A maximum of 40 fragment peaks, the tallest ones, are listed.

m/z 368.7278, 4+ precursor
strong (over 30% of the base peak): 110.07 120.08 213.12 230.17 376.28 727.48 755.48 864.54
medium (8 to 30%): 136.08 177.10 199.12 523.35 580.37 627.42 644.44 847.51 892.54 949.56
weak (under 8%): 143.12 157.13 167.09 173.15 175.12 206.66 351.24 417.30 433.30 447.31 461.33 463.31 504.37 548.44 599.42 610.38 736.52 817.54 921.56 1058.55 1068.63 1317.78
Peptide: (tmt)-RLQQHGFK(tmt) [0.99]
Calculated monoisotopic mass: 1470.8825 Da
Error: -0.3 ppm
Matched intensity: 70%
Measured neutral mass: 1470.882 Da
Residues the ladder does not order: R1-Q3
Annotated peaks:
* 864.54 = a5
* 376.28 = y1
* 110.07 = H immonium
* 120.08 = F immonium
* 727.48 = a4
* 230.17 = intact tag
* 755.48 = b4
* 892.54 = b5
* 523.35 = y2
* 949.56 = b6
* 580.37 = y3
* 627.42 = b3
* 921.56 = a6
* 599.42 = a3

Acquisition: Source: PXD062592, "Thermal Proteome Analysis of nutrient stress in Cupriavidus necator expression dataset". Derived from Cupriavidus necator H16. Sample details: strain: H16; material: cells. Proteins were digested with trypsin. Data were collected on Q Exactive. Note that fragments of known charge are reported as if singly charged.